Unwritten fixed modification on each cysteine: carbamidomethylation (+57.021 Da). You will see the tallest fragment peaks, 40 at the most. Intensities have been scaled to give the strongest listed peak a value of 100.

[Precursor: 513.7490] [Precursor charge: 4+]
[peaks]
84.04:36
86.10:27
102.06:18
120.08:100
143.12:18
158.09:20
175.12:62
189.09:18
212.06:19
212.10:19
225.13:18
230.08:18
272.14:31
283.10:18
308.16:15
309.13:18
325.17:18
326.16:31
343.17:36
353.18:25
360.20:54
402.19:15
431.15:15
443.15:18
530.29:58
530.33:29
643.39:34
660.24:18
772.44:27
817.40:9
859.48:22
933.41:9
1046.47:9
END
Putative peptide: DNQDGFQQLFSELGIANR
ID confidence: high
Not ruled out: none
Calculated mass: 2050.9708 Da | Bonds covered: 8 of 17 | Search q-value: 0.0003 | Measured neutral mass: 2050.967 Da | Order not shown by the fragments: D1-N2, Q3-L9, G14-I15, A16-N17
Interpreted peaks:
| m/z | ion |
|---|---|
| 175.12 | y(1) |
| 360.20 | y(3) |
| 530.29 | y(5) |
| 643.39 | y(6) |
| 772.44 | y(7) |
| 859.48 | y(8) |
| 230.08 | b(2) |
| 1046.47 | b(9) |
| 272.14 | y(2)-NH3 |
| 343.17 | y(3)-NH3 |
| 212.06 | b(2)-H2O |
| 660.24 | b(6)-NH3 |
| 86.10 | Imm-L/I |
| 102.06 | Imm-E |
| 120.08 | Imm-F |

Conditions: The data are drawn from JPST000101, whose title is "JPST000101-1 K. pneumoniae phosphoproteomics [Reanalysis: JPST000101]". Taxonomy: Klebsiella pneumoniae. The sample was digested using trypsin. MS/MS acquired on TripleTOF 5600.